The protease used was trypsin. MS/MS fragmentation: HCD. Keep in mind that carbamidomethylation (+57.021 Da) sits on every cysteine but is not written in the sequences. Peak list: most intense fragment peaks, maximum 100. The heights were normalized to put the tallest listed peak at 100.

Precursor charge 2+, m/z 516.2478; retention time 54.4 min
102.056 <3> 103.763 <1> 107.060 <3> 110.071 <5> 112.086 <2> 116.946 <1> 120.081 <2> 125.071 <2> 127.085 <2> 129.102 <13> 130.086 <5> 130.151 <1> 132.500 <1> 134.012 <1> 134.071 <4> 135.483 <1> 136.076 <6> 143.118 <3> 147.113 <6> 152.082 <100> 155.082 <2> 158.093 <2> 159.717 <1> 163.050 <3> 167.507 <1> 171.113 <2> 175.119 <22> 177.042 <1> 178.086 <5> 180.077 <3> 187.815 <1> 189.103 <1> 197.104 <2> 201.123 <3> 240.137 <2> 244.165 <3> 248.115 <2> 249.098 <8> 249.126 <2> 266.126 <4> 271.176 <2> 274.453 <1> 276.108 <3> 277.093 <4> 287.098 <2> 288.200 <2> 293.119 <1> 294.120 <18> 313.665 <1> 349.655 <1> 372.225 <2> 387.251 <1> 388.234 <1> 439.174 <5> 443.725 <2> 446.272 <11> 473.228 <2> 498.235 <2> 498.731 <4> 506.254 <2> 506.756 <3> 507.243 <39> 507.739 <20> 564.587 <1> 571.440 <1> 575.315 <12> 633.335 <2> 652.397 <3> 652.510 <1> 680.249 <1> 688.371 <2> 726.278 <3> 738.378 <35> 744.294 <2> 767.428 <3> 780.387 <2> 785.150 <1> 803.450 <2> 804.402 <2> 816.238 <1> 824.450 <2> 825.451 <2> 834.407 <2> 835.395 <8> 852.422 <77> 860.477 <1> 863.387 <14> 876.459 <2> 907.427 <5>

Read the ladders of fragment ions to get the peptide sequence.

The 2+ precursor ion, m/z 516.2478, has neutral mass 1030.481 Da.

y ladder as read from the C-terminus, with water plus a proton (19.018) as the base:
y1 175.119: +156.101 = R
y2 288.200: +113.081 = L/I
y4 446.272: +158.072 = possibly A + S, or G + T
y5 575.315: +129.043 = E
y6 738.378: +163.063 = Y
y7 852.422: +114.044 = N
Taking the last y ion from MH+ leaves 179.07 = H with the terminal +42.01

b ladder (N-terminus first), start = proton (1.007):
b1 180.077: +179.070 = H with the terminal +42.01
b2 294.120: +114.043 = N
b 744.294: +450.174 = residues not identified by this step
From the final b ion to the whole peptide (MH+ minus water): 269.18 = possibly L/I + R

From these steps alone: (ac)-HNYE{158.072}LR. L is written for L/I.

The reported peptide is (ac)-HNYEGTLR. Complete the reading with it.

158.072: GT, 158.069 by calculation
Calculated mass 1030.483 Da; observed 1030.481 Da.

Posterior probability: 99%
Interpreted peaks:
mz,ion
152.082,a1
852.422,y7
507.243,parent-H2O 2+
738.378,y6
175.119,y1
507.739,parent-NH3 2+
294.120,b2
575.315,y5
446.272,y4
835.395,y7-NH3
136.076,immonium Y
110.071,immonium H
439.174,b3-H2O
266.126,a2
277.093,b2-NH3
180.077,b1
276.108,b2-H2O
102.056,immonium E
726.278,b6-H2O
372.225,y3-NH3
158.093,y1-NH3
271.176,y2-NH3
744.294,b6
288.200,y2
112.086,immonium R-NH3
834.407,y7-H2O